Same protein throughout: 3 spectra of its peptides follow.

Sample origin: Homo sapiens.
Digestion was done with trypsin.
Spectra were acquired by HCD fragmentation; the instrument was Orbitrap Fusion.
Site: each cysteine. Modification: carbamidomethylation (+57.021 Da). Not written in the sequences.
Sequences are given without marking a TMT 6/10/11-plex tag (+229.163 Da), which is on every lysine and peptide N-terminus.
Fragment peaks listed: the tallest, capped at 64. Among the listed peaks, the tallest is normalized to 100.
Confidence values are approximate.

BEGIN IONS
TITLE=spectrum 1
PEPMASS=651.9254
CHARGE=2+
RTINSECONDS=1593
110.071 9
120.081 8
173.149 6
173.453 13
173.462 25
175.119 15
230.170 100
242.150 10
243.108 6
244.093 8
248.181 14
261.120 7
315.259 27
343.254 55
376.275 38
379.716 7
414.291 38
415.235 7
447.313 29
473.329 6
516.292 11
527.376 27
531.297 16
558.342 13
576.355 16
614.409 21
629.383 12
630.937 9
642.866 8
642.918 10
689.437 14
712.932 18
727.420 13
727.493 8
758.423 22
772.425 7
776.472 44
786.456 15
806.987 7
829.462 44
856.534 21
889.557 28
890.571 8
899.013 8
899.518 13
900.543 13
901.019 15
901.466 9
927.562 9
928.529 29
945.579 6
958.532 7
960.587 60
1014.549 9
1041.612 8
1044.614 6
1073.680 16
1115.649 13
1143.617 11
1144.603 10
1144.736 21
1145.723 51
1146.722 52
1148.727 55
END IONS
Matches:
#1 LALSIEAK, probability 0.99
Explained peaks: y1 at 376.275, y2 at 447.313, y3 at 576.355, y4 at 689.437, y5 at 776.472, y6 at 889.557, y7 at 960.587, b1 at 343.254, b2 at 414.291, b3 at 527.376, b4 at 614.409, b5 at 727.493, b6 at 856.534, b7 at 927.562, y3-H2O at 558.342, a1 at 315.259, p-H2O(2+) at 642.918, cleaved tag at 230.170

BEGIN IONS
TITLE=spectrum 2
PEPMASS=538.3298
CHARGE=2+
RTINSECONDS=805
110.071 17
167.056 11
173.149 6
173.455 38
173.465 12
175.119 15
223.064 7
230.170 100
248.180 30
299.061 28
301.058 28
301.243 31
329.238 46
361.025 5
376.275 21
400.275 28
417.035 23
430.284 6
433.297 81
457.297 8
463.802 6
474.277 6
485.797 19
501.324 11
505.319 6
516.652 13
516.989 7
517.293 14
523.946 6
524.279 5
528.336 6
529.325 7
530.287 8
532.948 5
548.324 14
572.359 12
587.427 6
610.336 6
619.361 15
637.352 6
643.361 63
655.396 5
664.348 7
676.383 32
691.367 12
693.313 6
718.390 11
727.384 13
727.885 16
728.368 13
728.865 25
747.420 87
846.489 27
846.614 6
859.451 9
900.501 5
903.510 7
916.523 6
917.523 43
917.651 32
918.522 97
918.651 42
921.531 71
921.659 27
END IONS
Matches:
#1 VAGADGK, probability 0.99
Explained peaks: y1 at 376.275, y2 at 433.297, y3 at 548.324, y4 at 619.361, y5 at 676.383, y6 at 747.420, b1 at 329.238, b2 at 400.275, b3 at 457.297, b4 at 528.336, b5 at 643.361, a1 at 301.243, p-H2O(2+) at 529.325, cleaved tag at 230.170

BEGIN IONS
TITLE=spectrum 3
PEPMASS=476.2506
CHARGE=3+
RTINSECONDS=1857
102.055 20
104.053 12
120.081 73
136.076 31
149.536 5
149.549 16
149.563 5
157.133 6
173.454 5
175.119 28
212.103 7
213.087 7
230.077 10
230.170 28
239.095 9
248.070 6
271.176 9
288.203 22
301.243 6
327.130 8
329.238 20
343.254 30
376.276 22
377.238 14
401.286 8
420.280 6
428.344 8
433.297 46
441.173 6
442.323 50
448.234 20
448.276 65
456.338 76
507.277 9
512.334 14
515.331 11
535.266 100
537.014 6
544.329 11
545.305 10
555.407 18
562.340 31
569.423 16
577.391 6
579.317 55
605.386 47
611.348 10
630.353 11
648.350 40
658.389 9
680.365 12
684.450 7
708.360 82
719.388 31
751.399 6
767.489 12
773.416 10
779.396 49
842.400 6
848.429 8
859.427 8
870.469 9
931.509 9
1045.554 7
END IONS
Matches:
#1 FAMEALSCIR, probability 0.99
Explained peaks: y1 at 175.119, y2 at 288.203, y3 at 448.234, y4 at 535.266, y5 at 648.350, y6 at 719.388, y7 at 848.429, b1 at 377.238, b2 at 448.276, b3 at 579.317, b4 at 708.360, b5 at 779.396, y2-NH3 at 271.176, a2 at 420.280, a4 at 680.365, a5 at 751.399, int. SC at 248.070, immonium E at 102.055, immonium M at 104.053, immonium F at 120.081, cleaved tag at 230.170

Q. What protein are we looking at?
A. Dynein axonemal heavy chain 8 (DNAH8, Q96JB1).